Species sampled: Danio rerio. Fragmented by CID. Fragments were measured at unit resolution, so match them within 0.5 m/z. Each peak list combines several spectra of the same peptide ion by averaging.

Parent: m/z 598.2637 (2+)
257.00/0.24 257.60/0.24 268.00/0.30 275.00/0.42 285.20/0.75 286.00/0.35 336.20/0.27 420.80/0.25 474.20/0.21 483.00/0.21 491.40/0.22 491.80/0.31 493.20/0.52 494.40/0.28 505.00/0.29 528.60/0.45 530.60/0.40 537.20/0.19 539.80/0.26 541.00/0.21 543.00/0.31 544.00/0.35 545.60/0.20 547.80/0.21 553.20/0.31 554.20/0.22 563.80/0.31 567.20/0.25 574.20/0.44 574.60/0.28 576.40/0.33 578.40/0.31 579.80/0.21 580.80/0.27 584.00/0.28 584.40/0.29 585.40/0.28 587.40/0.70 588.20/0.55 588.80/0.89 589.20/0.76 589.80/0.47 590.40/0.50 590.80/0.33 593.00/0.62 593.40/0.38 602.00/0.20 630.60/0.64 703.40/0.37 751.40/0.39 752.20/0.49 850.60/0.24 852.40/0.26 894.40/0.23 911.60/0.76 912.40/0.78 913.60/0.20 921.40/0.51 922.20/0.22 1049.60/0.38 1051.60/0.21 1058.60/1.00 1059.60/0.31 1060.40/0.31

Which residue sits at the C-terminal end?
The residue is lysine (K).

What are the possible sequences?
HFC(+57.02)EEFAQK
Estimated confidence: 99%
Runners-up: nothing close

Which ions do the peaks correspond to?
m/z 1058.60: y8
m/z 589.20: parent-H2O²⁺
m/z 911.60: y7
m/z 285.20: b2
m/z 493.20: y4
m/z 921.40: b7
m/z 574.20: b4
m/z 275.00: y2
m/z 751.40: y6
m/z 1049.60: b8
m/z 703.40: b5
m/z 1059.60: y8 iso1
m/z 894.40: y7-NH3

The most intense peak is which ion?
The signal at m/z 1058.60 is annotated y8: the last 8 residues (FCEEFAQK), charge 1+.

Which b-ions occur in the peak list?
b2, b4, b5, b7 and b8.

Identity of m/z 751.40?
The identity of the m/z 751.40 peak is y6: the last 6 residues (EEFAQK), charge 1+.